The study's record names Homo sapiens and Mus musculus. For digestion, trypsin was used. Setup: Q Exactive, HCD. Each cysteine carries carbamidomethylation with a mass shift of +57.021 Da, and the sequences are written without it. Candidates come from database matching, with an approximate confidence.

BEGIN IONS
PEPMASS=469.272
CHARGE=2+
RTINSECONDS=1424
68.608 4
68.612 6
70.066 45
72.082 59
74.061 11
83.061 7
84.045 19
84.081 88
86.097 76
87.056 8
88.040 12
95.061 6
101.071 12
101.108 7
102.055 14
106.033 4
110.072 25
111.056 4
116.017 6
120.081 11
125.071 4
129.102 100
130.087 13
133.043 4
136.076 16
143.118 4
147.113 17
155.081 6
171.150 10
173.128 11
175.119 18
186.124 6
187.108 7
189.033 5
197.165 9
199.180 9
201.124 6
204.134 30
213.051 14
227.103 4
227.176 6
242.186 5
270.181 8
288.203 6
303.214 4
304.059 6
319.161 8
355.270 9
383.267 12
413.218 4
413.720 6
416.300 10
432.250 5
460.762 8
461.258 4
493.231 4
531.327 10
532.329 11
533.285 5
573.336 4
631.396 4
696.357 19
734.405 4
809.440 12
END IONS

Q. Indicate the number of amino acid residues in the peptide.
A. Peptide length = 8 residues.

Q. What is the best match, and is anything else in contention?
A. KLYTLDGK (99%)

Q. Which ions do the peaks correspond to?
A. 74.061 -> immonium T; 84.081 -> immonium K-NH3; 86.097 -> immonium L/I; 88.040 -> immonium D; 101.108 -> a1; 129.102 -> y1-H2O; 130.087 -> y1-NH3; 136.076 -> immonium Y; 147.113 -> y1; 186.124 -> y2-H2O; 187.108 -> y2-NH3; 204.134 -> y2; 242.186 -> b2; 319.161 -> y3; 460.762 -> parent-NH3++; 493.231 -> internal YTLD; 696.357 -> y6; 734.405 -> b6; 809.440 -> y7

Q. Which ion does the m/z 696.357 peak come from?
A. The peak at m/z 696.357 comes from y6, that is, the last 6 residues (YTLDGK), charge 1+.